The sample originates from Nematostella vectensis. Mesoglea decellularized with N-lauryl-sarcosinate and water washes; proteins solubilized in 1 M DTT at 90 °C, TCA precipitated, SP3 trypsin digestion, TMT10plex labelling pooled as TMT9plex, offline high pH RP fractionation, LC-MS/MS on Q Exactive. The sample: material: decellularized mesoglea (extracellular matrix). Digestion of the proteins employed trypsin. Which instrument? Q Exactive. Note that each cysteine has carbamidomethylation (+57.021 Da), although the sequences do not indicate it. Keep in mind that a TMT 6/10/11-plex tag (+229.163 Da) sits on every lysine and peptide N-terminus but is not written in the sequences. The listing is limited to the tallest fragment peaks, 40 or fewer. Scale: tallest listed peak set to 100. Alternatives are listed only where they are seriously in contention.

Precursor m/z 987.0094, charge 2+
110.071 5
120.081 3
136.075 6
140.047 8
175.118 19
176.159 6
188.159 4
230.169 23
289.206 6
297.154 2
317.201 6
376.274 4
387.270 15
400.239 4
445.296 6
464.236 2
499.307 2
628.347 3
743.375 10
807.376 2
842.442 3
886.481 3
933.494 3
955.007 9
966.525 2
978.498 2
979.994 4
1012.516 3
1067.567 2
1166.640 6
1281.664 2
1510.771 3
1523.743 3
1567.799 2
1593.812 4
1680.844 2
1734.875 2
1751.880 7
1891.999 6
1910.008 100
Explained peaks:
ion	m/z
y1	175.118
y3	387.270
y8	966.525
y9	1067.567
y10	1166.640
y11	1281.664
b1	317.201
b2	464.236
b5	807.376
b2-CH4SO	400.239
b3-CH4SO	499.307
b4-CH4SO	628.347
b5-CH4SO	743.375
b6-CH4SO	842.442
a1	289.206
prec-CH4SO++	955.007
prec-NH3++	978.498
imm. Y	136.075
tag ion	230.169
Rank 1: SM[Oxidation]VEDVTSLYTDLVR
ID confidence: 99%
Calculated mass: 1972.0026 Da
Precursor error: +0.8 ppm
Backbone bonds with an ion: 8 of 14
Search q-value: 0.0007
Species: Nematostella vectensis
Neutral mass: 1972.004 Da